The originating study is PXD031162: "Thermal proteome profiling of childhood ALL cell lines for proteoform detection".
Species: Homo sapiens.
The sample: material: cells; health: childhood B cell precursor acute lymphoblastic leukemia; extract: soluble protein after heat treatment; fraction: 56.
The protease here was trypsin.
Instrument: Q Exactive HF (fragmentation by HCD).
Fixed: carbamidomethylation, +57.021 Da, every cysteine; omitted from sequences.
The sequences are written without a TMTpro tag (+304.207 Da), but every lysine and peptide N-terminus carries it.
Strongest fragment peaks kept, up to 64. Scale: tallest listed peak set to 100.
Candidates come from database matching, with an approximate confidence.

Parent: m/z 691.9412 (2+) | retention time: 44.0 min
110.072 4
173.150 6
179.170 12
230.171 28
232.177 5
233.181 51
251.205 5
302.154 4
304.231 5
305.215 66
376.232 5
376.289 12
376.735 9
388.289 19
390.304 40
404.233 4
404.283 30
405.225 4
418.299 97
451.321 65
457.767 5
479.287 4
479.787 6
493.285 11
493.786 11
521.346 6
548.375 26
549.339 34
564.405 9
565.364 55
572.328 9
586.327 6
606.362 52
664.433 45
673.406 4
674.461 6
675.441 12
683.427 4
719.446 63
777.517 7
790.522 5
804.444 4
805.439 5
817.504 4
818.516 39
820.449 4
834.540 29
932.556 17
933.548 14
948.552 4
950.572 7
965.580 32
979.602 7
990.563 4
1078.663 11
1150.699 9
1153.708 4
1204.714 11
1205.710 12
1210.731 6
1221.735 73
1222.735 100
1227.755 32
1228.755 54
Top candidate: LMGIVNK
Probability correct: 99%
PTMs: only the fixed ones
Formula: C50[13C]14H113N11[15N]4O15S
Protein match: DNA-directed RNA polymerase I subunit RPA43 (POLR1F, Q3B726)
Residues: 131-137
What each peak is:
110.072 4 none
173.150 6 none
179.170 12 none
230.171 28 none
232.177 5 none
233.181 51 none
251.205 5 none
302.154 4 internal-MGI
304.231 5 none
305.215 66 tag ion
376.232 5 none
376.289 12 none
376.735 9 none
388.289 19 none
390.304 40 a1
404.233 4 none
404.283 30 none
405.225 4 none
418.299 97 b1
451.321 65 y1
457.767 5 none
479.287 4 none
479.787 6 none
493.285 11 none
493.786 11 none
521.346 6 a2
548.375 26 none
549.339 34 b2
564.405 9 none
565.364 55 y2
572.328 9 none
586.327 6 none
606.362 52 b3
664.433 45 y3
673.406 4 none
674.461 6 none
675.441 12 none
683.427 4 precursor-17^2
719.446 63 b4
777.517 7 y4
790.522 5 a5
804.444 4 none
805.439 5 none
817.504 4 y5-17
818.516 39 b5
820.449 4 none
834.540 29 y5
932.556 17 b6
933.548 14 none
948.552 4 y6-17
950.572 7 none
965.580 32 y6
979.602 7 none
990.563 4 none
1078.663 11 none
1150.699 9 none
1153.708 4 none
1204.714 11 none
1205.710 12 none
1210.731 6 none
1221.735 73 none
1222.735 100 none
1227.755 32 none
1228.755 54 none